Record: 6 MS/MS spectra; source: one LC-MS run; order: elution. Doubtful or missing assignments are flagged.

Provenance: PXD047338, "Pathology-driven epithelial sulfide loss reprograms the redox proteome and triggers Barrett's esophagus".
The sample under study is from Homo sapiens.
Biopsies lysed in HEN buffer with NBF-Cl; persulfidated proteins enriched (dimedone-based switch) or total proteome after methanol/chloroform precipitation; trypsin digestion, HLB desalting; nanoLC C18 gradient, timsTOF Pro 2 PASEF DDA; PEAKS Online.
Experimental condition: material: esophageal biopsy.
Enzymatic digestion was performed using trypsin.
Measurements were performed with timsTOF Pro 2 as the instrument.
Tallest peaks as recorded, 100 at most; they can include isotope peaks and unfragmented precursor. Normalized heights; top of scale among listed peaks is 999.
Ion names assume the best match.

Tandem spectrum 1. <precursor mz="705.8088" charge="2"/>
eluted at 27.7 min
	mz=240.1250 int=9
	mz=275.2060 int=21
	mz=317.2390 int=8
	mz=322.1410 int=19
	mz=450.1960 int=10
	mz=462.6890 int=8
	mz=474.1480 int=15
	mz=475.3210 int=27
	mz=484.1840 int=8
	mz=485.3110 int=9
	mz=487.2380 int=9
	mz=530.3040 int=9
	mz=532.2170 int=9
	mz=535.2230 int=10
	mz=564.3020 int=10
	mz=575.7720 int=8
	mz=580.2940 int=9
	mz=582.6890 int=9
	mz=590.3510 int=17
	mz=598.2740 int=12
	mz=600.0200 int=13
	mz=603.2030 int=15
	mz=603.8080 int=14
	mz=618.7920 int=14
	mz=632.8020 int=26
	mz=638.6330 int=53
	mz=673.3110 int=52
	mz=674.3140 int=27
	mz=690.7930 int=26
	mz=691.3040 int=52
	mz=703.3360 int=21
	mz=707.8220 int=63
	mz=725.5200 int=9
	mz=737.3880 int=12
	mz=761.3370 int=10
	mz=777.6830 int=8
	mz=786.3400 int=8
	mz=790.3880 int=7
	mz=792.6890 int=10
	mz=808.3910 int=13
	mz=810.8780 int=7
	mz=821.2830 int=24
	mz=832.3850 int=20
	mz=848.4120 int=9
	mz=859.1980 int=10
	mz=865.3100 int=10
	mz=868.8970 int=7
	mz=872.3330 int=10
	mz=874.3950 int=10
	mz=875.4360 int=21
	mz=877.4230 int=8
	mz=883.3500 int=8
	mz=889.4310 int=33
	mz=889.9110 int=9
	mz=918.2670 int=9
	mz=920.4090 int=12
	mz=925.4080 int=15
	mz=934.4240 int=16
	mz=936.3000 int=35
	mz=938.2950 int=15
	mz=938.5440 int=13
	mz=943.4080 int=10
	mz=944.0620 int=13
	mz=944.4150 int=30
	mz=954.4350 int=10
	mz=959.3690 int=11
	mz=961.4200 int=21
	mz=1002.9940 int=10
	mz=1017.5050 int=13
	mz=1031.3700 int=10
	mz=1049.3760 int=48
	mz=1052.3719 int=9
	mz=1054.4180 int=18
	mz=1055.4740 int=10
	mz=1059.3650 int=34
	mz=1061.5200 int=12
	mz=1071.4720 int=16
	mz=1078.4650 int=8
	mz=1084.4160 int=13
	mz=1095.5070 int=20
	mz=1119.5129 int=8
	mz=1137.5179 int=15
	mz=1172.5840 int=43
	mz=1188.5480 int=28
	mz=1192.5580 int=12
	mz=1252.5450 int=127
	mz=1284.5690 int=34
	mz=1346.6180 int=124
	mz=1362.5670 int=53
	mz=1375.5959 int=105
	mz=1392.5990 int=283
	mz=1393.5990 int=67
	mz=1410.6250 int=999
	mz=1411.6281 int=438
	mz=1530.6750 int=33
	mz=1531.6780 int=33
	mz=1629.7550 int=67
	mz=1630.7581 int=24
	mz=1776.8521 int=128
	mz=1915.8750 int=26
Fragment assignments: {"275.2060": "y2 +KK", "475.3210": "y4 +IS", "590.3510": "y5 +D", "737.3880": "y6 +M[Oxidation]", "961.4200": "y8 +E[Cation:Al]A", "1252.5450": "y10 +YQ", "322.1410": "b3 +SAY", "450.1960": "b4 +Q", "603.2030": "b5 +E[Cation:Al]", "821.2830": "b7 +AM[Oxidation]", "936.3000": "b8 +D", "1049.3760": "b9 +I", "943.4080": "y8-H2O", "944.4150": "y8-NH3", "1071.4720": "y9-H2O", "1188.5480": "y10-CH4SO", "1031.3700": "b9-H2O"}
Peptide call: SAYQEAM[Oxidation]DISKK plus an aluminium ion in place of three protons (+23.958 Da), site not determined
Assignment confidence: uncertain, 40%
Neutral mass: 1409.603 Da

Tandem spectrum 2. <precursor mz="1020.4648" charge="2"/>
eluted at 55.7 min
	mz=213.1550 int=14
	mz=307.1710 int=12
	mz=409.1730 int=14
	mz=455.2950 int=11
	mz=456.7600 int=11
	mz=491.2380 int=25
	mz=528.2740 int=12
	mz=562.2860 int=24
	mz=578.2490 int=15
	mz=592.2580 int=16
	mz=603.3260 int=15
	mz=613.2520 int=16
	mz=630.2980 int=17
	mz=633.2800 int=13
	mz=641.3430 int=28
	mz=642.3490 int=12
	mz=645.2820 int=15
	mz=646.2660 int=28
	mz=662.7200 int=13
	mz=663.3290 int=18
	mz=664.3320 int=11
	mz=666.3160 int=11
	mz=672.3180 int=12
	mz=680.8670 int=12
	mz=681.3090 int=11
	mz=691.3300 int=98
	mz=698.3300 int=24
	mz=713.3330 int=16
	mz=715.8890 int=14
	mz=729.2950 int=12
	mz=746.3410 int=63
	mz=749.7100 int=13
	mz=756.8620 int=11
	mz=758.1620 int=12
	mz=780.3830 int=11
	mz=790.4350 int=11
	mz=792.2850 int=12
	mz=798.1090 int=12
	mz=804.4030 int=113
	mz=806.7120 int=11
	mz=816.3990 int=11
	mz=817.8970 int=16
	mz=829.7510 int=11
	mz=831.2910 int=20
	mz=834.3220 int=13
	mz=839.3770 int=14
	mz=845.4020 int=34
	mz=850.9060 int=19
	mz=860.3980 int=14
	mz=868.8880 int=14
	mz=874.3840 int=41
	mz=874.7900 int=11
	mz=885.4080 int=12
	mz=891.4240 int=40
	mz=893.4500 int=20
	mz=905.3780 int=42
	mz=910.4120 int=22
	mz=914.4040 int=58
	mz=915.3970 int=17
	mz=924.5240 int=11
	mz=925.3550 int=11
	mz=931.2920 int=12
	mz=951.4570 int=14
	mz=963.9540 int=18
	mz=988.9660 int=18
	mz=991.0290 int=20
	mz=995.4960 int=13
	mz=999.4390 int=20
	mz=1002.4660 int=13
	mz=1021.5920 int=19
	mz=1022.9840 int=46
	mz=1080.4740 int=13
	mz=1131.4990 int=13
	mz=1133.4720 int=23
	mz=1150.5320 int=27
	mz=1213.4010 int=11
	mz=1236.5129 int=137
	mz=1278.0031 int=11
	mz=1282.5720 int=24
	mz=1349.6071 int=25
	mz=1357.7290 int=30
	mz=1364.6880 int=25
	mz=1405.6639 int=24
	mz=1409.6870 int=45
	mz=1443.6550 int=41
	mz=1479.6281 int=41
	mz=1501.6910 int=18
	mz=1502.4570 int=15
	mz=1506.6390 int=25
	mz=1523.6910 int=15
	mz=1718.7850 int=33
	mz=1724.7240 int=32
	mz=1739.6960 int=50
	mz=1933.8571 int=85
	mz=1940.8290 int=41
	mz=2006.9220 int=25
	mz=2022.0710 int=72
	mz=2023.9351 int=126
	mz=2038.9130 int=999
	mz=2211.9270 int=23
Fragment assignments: {"645.2820": "y6", "746.3410": "y7 +T", "874.3840": "y8 +Q", "1236.5129": "y11 +SQM[Oxidation]", "1349.6071": "y12 +L", "914.4040": "y16(2+)", "1940.8290": "y17 +L", "562.2860": "b5", "691.3300": "b6 +E", "804.4030": "b7 +L", "816.3990": "b14(2+)", "1718.7850": "b15 +S", "905.3780": "y16-H2O(2+)", "1002.4660": "b9-NH3", "850.9060": "b15-H2O(2+)", "663.3290": "a6", "664.3320": "a6 isotope"}
Peptide call: VLYDAELSQM[Oxidation]QTHVSDTS
Assignment confidence: secure, 99%
Molecular formula: C85H134N22O34S
Intensity explained: 22%
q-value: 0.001
Protein's organism: Homo sapiens
Neutral mass: 2038.915 Da

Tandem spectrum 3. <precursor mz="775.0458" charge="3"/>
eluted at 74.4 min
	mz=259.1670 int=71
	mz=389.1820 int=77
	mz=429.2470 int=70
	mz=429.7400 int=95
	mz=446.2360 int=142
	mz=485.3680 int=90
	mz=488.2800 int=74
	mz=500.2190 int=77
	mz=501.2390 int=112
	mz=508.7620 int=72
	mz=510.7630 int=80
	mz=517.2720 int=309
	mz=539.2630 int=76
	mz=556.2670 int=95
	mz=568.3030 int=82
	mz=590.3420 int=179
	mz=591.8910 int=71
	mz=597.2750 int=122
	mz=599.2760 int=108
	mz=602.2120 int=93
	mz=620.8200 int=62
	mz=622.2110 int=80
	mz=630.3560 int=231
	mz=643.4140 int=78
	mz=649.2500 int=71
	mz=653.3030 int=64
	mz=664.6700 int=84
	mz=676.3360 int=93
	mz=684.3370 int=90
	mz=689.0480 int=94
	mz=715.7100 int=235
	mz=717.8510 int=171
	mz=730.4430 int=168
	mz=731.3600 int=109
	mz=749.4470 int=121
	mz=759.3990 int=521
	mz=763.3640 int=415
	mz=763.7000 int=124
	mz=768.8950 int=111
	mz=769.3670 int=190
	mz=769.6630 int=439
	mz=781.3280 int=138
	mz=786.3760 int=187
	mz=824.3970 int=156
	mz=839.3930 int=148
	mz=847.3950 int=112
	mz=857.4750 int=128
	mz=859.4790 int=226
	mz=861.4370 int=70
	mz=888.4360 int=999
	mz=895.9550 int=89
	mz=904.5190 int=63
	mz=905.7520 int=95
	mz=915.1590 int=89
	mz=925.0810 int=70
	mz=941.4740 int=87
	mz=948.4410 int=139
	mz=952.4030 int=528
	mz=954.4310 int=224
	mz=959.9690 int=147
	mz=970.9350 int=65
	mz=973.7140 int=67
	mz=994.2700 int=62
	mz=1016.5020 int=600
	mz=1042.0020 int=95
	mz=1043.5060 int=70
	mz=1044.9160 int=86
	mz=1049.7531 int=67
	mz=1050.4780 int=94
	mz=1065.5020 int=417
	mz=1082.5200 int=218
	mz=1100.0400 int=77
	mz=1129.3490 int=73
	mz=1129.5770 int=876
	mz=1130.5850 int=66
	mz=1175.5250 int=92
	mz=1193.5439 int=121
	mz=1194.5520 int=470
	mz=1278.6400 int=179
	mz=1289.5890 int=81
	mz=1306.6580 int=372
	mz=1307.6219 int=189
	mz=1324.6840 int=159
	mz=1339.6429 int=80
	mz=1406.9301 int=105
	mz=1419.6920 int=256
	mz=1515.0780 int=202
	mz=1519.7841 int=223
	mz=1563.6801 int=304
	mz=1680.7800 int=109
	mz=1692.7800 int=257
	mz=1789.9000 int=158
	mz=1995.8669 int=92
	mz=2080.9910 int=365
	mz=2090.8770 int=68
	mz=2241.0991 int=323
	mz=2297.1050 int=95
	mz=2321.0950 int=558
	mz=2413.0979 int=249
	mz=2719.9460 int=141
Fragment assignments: {"1065.5020": "y8", "1193.5439": "y9 +Q", "597.2750": "y9(2+)", "1306.6580": "y10 +L", "717.8510": "y11(2+) +Q", "888.4360": "b9", "1016.5020": "b10 +Q", "1129.5770": "b11 +L", "1175.5250": "y9-H2O", "1289.5890": "y10-NH3", "1130.5850": "b11 isotope", "1194.5520": "y9 isotope"}
Peptide call: GLISPSDFAQLQKYM[Oxidation]EYSTK via the M+1 peak
Assignment confidence: outside chance, 35%
Neutral mass: 2322.116 Da (M+1 peak)

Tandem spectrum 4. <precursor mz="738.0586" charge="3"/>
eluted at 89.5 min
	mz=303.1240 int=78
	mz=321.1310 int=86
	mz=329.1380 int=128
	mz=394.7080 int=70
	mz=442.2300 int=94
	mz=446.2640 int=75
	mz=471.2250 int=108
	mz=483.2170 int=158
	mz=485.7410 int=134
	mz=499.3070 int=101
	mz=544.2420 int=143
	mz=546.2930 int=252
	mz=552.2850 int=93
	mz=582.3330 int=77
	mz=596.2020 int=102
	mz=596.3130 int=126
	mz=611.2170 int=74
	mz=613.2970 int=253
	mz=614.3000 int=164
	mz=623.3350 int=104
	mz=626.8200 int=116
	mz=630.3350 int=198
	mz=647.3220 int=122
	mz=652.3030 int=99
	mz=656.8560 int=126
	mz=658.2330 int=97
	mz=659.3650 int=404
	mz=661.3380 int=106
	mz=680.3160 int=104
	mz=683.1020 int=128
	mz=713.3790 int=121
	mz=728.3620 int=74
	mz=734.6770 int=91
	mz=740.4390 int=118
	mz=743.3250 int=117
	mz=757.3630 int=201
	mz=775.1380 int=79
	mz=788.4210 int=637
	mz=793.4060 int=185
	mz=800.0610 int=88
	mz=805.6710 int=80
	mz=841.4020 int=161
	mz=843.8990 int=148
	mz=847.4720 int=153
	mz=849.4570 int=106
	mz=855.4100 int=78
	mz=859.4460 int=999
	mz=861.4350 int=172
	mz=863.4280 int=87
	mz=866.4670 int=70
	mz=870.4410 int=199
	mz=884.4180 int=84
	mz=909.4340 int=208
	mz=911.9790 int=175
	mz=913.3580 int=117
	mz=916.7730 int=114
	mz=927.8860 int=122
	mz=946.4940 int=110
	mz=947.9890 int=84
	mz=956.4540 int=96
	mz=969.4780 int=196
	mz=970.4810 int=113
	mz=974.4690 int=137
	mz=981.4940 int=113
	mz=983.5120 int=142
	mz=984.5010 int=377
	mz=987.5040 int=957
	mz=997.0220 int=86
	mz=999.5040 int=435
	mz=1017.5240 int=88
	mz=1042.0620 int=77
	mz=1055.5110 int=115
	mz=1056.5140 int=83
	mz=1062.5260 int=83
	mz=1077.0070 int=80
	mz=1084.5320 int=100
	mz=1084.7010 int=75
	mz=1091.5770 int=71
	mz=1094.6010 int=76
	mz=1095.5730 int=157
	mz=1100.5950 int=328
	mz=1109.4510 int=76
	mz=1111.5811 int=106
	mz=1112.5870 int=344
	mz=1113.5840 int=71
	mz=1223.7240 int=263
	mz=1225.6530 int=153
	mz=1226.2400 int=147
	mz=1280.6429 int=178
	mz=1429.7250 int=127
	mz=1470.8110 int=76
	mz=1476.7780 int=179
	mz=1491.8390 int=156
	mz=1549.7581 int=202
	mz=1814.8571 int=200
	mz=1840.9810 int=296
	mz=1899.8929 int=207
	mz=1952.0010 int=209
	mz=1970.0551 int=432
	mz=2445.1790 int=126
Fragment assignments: {"546.2930": "y5", "659.3650": "y6 +I", "788.4210": "y7 +E", "394.7080": "y7(2+)", "859.4460": "y8 +A", "987.5040": "y9 +Q", "1100.5950": "y10 +I", "1840.9810": "y16", "1970.0551": "y17 +E", "1042.0620": "y18(2+) +I", "870.4410": "b7", "999.5040": "b8 +E", "1112.5870": "b9 +L", "1225.6530": "b10 +I", "969.4780": "y9-H2O", "485.7410": "y9-NH3(2+)", "847.4720": "y15-H2O(2+)", "911.9790": "y16-H2O(2+)", "1952.0010": "y17-H2O", "483.2170": "b4-H2O", "981.4940": "b8-H2O", "1095.5730": "b9-NH3", "946.4940": "b16-H2O(2+)", "442.2300": "int IQAE", "970.4810": "y9-H2O isotope", "1113.5840": "b9 isotope"}
Peptide call: EIEELKQELIQAEIQN[Deamidated]GVK
Assignment confidence: probable, 95%
Lower-ranked matches: EIEELKQELIQAEIQ[Deamidated]NGVK (outside chance, 5%)
The doubt is over which residue is modified.
Molecular formula: C96H162N24O35
Intensity explained: 44%
Protein's organism: Homo sapiens
Neutral mass: 2211.154 Da

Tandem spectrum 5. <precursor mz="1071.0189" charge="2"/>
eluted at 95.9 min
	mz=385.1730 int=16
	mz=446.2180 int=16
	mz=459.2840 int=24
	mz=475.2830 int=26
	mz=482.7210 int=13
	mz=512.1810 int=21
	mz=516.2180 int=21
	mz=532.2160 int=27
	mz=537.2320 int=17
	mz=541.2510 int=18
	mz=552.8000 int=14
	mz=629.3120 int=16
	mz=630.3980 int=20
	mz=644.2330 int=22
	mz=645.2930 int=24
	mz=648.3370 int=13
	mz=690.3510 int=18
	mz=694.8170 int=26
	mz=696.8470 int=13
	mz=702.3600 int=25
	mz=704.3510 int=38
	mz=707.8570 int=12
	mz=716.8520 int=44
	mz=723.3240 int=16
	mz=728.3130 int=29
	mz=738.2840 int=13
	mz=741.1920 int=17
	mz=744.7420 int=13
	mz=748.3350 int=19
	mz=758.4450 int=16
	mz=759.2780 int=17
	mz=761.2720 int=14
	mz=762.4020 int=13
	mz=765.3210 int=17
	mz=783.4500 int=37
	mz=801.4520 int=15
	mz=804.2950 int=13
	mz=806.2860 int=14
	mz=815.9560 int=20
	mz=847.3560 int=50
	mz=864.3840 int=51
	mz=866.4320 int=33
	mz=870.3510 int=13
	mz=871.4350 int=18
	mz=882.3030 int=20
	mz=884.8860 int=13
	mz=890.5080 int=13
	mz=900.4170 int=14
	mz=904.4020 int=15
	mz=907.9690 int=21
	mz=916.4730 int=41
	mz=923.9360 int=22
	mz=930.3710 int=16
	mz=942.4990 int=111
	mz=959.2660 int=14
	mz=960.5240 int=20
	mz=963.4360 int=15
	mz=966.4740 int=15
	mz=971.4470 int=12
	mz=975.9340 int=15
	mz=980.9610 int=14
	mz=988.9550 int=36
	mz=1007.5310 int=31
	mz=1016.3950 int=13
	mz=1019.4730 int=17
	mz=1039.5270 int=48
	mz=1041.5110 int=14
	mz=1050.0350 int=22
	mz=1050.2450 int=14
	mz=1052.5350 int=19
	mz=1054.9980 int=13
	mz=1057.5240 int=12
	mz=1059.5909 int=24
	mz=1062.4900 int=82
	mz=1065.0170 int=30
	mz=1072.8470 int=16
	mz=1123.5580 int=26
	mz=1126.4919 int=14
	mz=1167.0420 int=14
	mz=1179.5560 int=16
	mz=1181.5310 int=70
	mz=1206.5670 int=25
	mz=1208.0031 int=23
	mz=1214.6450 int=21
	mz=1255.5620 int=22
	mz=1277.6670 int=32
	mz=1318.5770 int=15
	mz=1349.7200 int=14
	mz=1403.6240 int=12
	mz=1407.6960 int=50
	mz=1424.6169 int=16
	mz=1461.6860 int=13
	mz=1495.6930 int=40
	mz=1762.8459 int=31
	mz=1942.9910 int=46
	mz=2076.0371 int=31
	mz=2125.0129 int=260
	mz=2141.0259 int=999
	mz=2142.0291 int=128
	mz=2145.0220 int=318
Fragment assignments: none made
Peptide call: no peptide assigned
Neutral mass: 2140.023 Da

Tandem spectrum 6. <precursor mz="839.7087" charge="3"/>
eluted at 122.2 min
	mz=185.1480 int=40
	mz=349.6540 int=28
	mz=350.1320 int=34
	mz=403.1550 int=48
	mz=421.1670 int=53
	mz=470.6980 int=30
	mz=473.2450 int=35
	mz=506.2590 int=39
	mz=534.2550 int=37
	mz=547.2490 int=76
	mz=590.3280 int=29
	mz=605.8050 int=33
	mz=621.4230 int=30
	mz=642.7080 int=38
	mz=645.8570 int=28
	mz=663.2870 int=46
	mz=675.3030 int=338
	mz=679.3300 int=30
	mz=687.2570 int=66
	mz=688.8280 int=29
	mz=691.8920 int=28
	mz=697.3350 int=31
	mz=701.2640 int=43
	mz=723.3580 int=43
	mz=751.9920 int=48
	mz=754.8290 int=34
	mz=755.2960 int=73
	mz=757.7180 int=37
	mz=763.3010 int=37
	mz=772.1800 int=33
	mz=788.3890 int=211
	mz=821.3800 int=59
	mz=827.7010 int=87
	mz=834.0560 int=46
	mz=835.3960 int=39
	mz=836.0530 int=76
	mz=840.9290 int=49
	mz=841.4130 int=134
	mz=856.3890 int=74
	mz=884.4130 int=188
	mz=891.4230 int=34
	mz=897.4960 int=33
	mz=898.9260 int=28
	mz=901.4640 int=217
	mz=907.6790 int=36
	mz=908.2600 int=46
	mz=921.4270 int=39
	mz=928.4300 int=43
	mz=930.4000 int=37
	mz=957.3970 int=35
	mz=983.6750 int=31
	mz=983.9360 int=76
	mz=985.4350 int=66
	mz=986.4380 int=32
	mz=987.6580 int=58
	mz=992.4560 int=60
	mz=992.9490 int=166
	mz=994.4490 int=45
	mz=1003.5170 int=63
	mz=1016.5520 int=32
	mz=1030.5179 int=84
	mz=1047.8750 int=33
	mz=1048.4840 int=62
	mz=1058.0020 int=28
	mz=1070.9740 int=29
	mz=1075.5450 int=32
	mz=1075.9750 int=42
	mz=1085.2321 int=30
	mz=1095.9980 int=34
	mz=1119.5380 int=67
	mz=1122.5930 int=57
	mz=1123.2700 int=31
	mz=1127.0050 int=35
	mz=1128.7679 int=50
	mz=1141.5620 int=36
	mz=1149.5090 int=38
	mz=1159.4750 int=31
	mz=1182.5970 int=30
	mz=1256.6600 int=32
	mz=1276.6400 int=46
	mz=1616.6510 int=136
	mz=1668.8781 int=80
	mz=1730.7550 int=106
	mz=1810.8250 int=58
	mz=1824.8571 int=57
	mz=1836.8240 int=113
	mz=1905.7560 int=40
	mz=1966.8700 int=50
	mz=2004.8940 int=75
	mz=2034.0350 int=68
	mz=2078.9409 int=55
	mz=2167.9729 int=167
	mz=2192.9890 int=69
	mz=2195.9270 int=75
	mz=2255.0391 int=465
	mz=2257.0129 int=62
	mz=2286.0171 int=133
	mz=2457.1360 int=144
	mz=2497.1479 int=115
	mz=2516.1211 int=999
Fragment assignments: {"547.2490": "y4", "675.3030": "y5 +Q", "788.3890": "y6 +L", "901.4640": "y7 +L", "1030.5179": "y8 +E", "884.4130": "y14(2+)", "992.4560": "y16(2+) +ES", "2167.9729": "y18 +AL", "2255.0391": "y19 +S", "350.1320": "b3 +DFS", "421.1670": "b4 +A", "534.2550": "b5 +L", "663.2870": "b6 +E", "1119.5380": "b10", "1616.6510": "b14", "1141.5620": "y9-NH3", "754.8290": "y12-H2O(2+)", "1836.8240": "y15-H2O", "1966.8700": "y16-NH3", "983.9360": "y16-NH3(2+)", "2078.9409": "y17-H2O", "1075.9750": "y18-NH3(2+)", "403.1550": "b4-H2O", "1824.8571": "b16-H2O", "506.2590": "a5", "834.0560": "parent-NH3(3+)"}
Peptide call: DFSALESQLQDTQELLQEENR with an aluminium ion in place of three protons (+23.958 Da); the site is not settled
Assignment confidence: probable, 90%
Protein's organism: Homo sapiens
Neutral mass: 2516.104 Da